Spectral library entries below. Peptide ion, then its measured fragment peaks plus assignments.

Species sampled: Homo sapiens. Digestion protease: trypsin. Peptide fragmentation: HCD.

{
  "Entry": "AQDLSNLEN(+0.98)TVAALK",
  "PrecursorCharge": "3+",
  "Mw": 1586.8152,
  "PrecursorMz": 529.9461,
  "masses": [120.081,157.134,201.124,315.130,129.102,717.414,147.113,402.271,102.056,229.118,136.076,260.197,200.103,175.119,130.086,331.233,846.459,627.394,298.139,183.113,270.145,811.519,501.340,185.129,602.392,173.129,740.481,499.298,926.542,183.077,387.186,1027.593,215.139,440.214,300.156,244.092,242.150,458.223,316.153,427.182,202.083,217.082,428.215,110.072,272.168,612.262,828.455,128.107,183.149,498.217,611.282,159.092,400.218,315.166,629.289,587.830,288.119,243.134,233.165,399.187,381.176,200.139,298.103,742.379,210.025,171.112,242.187,603.387,115.086,481.166,343.197,228.135,386.214,130.065,699.403,199.071,569.256,211.144,252.098,409.172,227.066,112.087,197.128,238.082,213.087,101.072,249.122,213.160,189.087,383.191,227.176,143.118,143.082,312.154,594.256,211.108,340.152,1174.656,311.171,514.798],
  "heights": [10000,9673,8037,7637,6562,6304,5542,5225,5142,4270,3987,3977,3833,3760,3379,3223,2935,2905,2769,2761,2620,2573,2479,2477,2388,2241,2164,2140,2134,2000,1982,1829,1815,1781,1780,1730,1720,1675,1576,1567,1492,1473,1460,1456,1398,1375,1364,1329,1327,1307,1285,1208,1170,1166,1161,1141,1107,1104,1082,1072,1039,1032,1003,993,989,932,926,922,908,897,890,889,885,878,873,862,844,834,825,809,800,787,781,781,763,699,651,496,492,492,487,484,483,471,471,470,467,464,453,439],
  "label": ["","","","b3","y1-18","y7","y1","y4","immonium E","","","y2","b2","","y1-17","y3","y8","","internal-DLS-18","","","","y5","","y6","","","","","b2-17","internal-N(+0.98)TVA","","","","","","internal-VAA","","internal-DLS","","","","b4","","","b6-17","","","","b5-17","b6-18","","a4","internal-LSN","b6","","","","","","","","b3-17","b7","","","y2-18","","","","internal-TVAA","","","","y7-18","","","","","","","","","","","immonium Q","","","","","","","","","","","","","",""]
}
Confidence: 99%

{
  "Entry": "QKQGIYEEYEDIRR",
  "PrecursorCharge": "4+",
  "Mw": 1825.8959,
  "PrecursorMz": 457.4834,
  "masses": [636.799,555.266,136.076,490.745,222.657,426.223,546.262,255.164,175.120,255.656,481.741,265.119,293.114,538.304,425.214,721.852,264.169,240.135,444.306,510.307,618.788,129.103,247.144,336.696,344.691,537.324,777.372,280.171,542.309,671.351,222.124,442.244,246.651,452.981,314.191,834.411,422.157,520.289,337.193,299.172,521.277,247.109,427.277,350.184,239.150,288.204,253.167,786.385,603.968,308.197,785.882,259.093,345.701,119.050,424.233,368.192,408.141,404.147,518.251,493.279,559.333,537.242,407.207,598.292,143.119,186.088,963.454,424.867,231.099,693.339,436.256,628.282,453.231,561.277,509.320,701.368,342.177,587.294,408.193,627.794,112.088,935.409,673.368,275.103,328.183,241.082,214.143,205.099,353.220,314.680,410.243,401.217,260.649,1092.500,365.221,588.284,1098.472,554.276,297.158,147.045],
  "heights": [10000,8721,7241,5664,5200,3696,3030,2603,2231,1720,1685,1655,1333,1292,1246,1224,1171,1057,1046,958,944,809,719,718,667,665,663,653,634,617,597,576,565,538,526,507,505,492,477,474,472,466,464,454,451,429,399,396,386,379,370,362,362,360,352,347,341,338,329,326,325,319,316,311,309,296,295,292,291,287,287,286,275,274,273,268,264,261,251,249,248,247,247,234,228,225,212,209,209,205,200,196,195,195,191,187,178,174,174,174],
  "label": ["y9(2+)","y8(2+)","immonium Y","y7(2+)","y3(2+)","y6(2+)","y8-18(2+)","","y1","","y7-18(2+)","internal-YE-28","internal-YE","b5-17","b4-17","y11(2+)","","b2-17","y3","","","","","","y5(2+)","","y12-17(2+)","y4(2+)","y4-17","y5-17","","b4","","p-18(4+)","y2-17","y6-17","internal-YEE","","","internal-QGI","","","y3-17","","b2-18","","","y12(2+) iso1","","","y12(2+)","internal-EE","","","b4-18","b3-17","internal-YED","internal-YEE-18","","","y4","","","","","internal-QG","y7-17","y9(3+)","internal-EE-28","y10(2+)","","y9-17(2+)","p-17(4+)","","","b6-17","","","","y9-18(2+)","immonium R-17","","","internal-YE-18","","internal-EE-18","y3-17(2+)","","","","","","","y8-17","","","","","",""]
}
Confidence: 99%

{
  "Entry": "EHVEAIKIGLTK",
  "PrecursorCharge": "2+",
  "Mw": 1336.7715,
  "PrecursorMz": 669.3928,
  "masses": [249.098,267.108,972.605,361.025,1071.679,359.028,221.103,366.177,348.165,531.350,418.266,548.246,659.441,477.208,843.570,343.017,129.102,772.529,110.072,341.017,357.067,844.555,355.069,176.081,660.381,149.045,201.123,173.129,566.254,495.224,537.338,525.373,1330.963,431.087,654.415,230.149,643.694,229.117,546.326,221.083,130.086,330.153,204.077,361.244,239.093,111.470,209.140,307.550,187.107,169.007],
  "heights": [10000,6494,4995,4973,4280,4250,3062,3003,2769,2632,2527,2451,2399,1781,1644,1545,1014,950,919,850,798,795,758,735,706,682,664,661,637,612,573,564,546,534,533,520,511,509,468,463,447,410,407,404,398,376,358,349,346,285],
  "label": ["b2-18","b2","y9","","y10","","","b3","b3-18","y5","y4","b5-18","y6","b4-18","y8","","y1-18","y7","immonium H","","","","","","p-18(2+)","","internal-VE-28","","b5","b4","","","","","","y2-18","","internal-VE","","","y1-17","","","y3","","","","","",""]
}
Confidence: 99%

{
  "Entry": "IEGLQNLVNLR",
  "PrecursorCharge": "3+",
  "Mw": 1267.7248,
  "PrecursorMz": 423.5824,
  "masses": [501.315,402.246,300.155,175.119,243.134,408.902,215.139,200.140,271.176,385.245,614.399,101.072,410.881,143.118,228.134,413.244,214.119,294.145,385.217,728.441,288.203,406.923,226.082,158.093,120.081,183.114,243.109,368.189,638.317,171.114,299.171,339.166,430.266,187.072,655.342,541.301,282.145,254.151,484.288,129.103,242.150,147.113,428.216,356.194,327.203,410.201,525.232,637.333,102.056,426.913,393.214,711.419,295.124,210.026,129.066,281.161,260.197,839.473,112.088,311.168,428.891,130.086,624.384,120.044,282.181,193.126,396.188,610.320,185.165,156.113,197.129,211.108,225.098,155.118,367.210,253.133,524.251,136.076,496.275,508.207,580.346,141.102,116.071,212.022,822.448,467.263,181.061,115.087,411.190,245.129,217.134,188.140,526.303,557.241,308.160,110.072,402.714,128.107,513.303,199.180],
  "heights": [10000,8130,4180,3965,2371,2362,2137,2003,1333,1282,1282,1265,1251,1182,1176,1114,1108,1090,1042,1014,970,924,916,860,845,807,786,709,680,676,629,610,580,576,562,560,550,530,517,514,476,469,457,447,446,440,433,431,383,381,378,368,365,362,360,359,358,342,338,337,337,332,331,311,301,300,300,295,289,284,278,277,267,263,260,252,250,243,242,239,228,227,220,219,219,219,216,201,192,192,191,190,189,186,186,185,182,182,180,180],
  "label": ["y4","y3","b3","y1","b2","","a2","internal-NL-28","y2-17","a4","y5","immonium Q","","internal-GL-28","internal-NL","b4","internal-VN","","y3-17","y6","y2","","","y1-17","","","internal-QN","","b6-17","internal-GL","internal-GLQ","","","internal-EG","b6","b5","b3-18","","y4-17","","internal-LQ","","internal-EGLQ","internal-LQN","internal-NLV","","","b6-18","immonium E","","","y6-17","","","","","","y7-17","immonium R-17","","","","","","","","","","","","","","","","","","","","","","","","","","","","","","","","","","","","","","","","a5",""]
}
Confidence: 99%